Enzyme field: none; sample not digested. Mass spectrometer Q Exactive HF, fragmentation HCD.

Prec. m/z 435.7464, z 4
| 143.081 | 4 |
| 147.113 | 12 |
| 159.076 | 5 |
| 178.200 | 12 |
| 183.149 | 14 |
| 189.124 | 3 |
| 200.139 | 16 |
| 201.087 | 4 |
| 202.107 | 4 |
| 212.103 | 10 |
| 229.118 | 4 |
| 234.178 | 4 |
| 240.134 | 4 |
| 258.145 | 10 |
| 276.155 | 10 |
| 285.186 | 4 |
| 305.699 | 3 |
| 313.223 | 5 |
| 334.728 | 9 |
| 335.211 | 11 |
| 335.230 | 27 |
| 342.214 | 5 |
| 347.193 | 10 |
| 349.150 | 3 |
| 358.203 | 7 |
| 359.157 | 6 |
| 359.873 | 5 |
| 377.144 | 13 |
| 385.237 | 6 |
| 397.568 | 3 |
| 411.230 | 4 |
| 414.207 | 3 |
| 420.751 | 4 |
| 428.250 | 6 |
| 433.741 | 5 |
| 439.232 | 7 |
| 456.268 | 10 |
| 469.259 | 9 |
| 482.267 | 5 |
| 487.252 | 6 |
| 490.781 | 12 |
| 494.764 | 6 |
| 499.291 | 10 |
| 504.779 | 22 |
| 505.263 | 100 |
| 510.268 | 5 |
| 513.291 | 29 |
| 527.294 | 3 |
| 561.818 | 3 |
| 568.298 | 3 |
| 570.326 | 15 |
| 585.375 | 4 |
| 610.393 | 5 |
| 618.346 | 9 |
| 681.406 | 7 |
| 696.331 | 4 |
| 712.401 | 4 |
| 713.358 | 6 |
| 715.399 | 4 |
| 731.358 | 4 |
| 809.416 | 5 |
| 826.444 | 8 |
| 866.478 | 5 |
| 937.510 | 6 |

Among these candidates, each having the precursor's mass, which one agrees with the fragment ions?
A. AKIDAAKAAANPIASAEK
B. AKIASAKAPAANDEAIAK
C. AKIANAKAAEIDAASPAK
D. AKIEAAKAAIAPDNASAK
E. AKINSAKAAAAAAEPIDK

Candidate A: AKIDAAKAAANPIASAEK. The number of matched b and y ions is 17 for A, 3 for B, 3 for C, 3 for D and 6 for E.

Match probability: 99%
Labelled peaks:
- y(1), 147.113
- y(2), 276.155
- y(3), 347.193
- y(5), 505.263
- y(6), 618.346
- y(7), 715.399
- y(7)^2, 358.203
- b(2), 200.139
- b(3), 313.223
- b(4), 428.250
- b(5), 499.291
- b(6), 570.326
- b(8)^2, 385.237
- b(9)^2, 420.751
- b(10)^2, 456.268
- b(11)^2, 513.291
- b(12)^2, 561.818
- y(2)-H2O, 258.145
- y(5)-H2O, 487.252
- b(11)-NH3^2, 504.779
- internal AA, 143.081
- internal AS, 159.076
- internal AE, 201.087
- internal NP, 212.103
- internal ID, 229.118
- internal AAKA, 342.214
- internal ASAE, 359.157